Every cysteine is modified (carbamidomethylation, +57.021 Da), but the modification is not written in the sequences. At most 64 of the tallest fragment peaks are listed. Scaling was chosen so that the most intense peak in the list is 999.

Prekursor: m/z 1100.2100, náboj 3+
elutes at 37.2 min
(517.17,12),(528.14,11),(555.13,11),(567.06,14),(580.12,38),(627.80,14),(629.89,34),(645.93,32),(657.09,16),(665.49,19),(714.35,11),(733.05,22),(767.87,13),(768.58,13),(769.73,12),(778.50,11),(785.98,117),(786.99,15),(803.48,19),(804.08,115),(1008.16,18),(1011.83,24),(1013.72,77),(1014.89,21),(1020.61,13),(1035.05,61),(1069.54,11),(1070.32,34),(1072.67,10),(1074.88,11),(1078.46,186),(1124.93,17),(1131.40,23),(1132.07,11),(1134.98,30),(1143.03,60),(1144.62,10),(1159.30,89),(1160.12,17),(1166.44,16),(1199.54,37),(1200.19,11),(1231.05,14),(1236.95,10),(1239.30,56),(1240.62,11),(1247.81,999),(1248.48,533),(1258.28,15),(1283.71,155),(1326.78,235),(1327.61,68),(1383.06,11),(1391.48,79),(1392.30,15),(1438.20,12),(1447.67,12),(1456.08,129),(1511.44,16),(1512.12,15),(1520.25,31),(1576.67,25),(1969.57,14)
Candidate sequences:
* CVQEESAPEISGNQVDLLAVPLDKQDNDSK [99%]
Share of listed intensity explained: 70%
Backbone bonds with an ion: 13 of 29
Protein's organism: Trichococcus patagoniensis
Neutral mass: 3297.608 Da
Matched peaks: 1159.30 is y10, 580.12 is y10^2, 629.89 is y11^2, 1035.05 is y19^2, 1078.46 is y20^2, 1134.98 is y21^2, 1199.54 is y22^2, 1247.81 is y23^2, 1283.71 is y24^2, 1326.78 is y25^2, 1391.48 is y26^2, 1456.08 is y27^2, 1520.25 is y28^2, 1013.72 is y28^3, 645.93 is b5, 733.05 is b6, 804.08 is b7, 1143.03 is b10, 1070.32 is b20^2, 1576.67 is b29^2, 785.98 is b7-18, 1011.83 is b19-18^2, 786.99 is b7-18 iso1, 1160.12 is y10 iso1

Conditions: This one is from Trichococcus patagoniensis. Experimental condition: strain: DSM 18806T; material: cells; treatment: growth at 0 °C; extract: French press lysate, in-gel tryptic digest; fraction: gel slice d. The protease used was trypsin. Acquisition: CID on LTQ Orbitrap. The fragment scans are low resolution (about ±0.5 m/z).